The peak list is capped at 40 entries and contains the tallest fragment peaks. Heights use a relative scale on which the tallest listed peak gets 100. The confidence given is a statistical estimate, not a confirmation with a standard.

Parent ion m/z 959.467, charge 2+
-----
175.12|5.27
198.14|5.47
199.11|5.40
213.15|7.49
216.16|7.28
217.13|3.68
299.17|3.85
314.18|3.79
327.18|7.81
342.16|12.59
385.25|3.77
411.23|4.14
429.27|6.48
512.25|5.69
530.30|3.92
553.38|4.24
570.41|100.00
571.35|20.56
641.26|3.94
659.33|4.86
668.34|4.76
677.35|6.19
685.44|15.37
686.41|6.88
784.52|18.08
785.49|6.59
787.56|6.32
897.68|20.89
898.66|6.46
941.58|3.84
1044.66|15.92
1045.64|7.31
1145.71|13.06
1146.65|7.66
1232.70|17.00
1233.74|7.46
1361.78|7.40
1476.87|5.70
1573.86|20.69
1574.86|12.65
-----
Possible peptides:
1. AGSEPDESTFIVDPANLR	99%
Molecular formula: C82H128N22O31
Calculated mass: 1916.9116 Da
Intensity explained: 79%
Bonds covered: 12 of 17
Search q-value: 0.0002
Source protein: Macro domain-containing protein (Tb11.01.1900, Q383R5)
Measured neutral mass: 1916.919 Da
Stretches of unproven order: A1-S3, P14-L17
Fragment ions: y5 = 570.41; y8 = 897.68; y14 = 1573.86; y5 M+1 = 571.35; y7 = 784.52; y11 = 1232.70; y9 = 1044.66; y6 = 685.44; y10 = 1145.71; y14 M+1 = 1574.86; b4-H2O = 327.18; y10 M+1 = 1146.65; y12 = 1361.78; y9 M+1 = 1045.64; b3 = 216.16; y7 M+1 = 785.49; y8 M+1 = 898.66; y14++ = 787.56; y13 = 1476.87; b3-H2O = 198.14; y1 = 175.12; b7-H2O = 668.34; y5-NH3 = 553.38; y3-NH3 = 385.25

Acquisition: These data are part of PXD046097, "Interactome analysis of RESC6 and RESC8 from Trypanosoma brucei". Sample species: Trypanosoma brucei. The sample: strain: procyclic form 29-13; material: mitochondrial extract; extract: streptavidin pulldown of biotinylated proteins; genotype: RESC8-TurboID, RESC14 RNAi. The enzyme used for digestion was trypsin. Fragmentation: HCD; instrument: Orbitrap Fusion Lumos. Fragment m/z values are accurate only to about 0.5.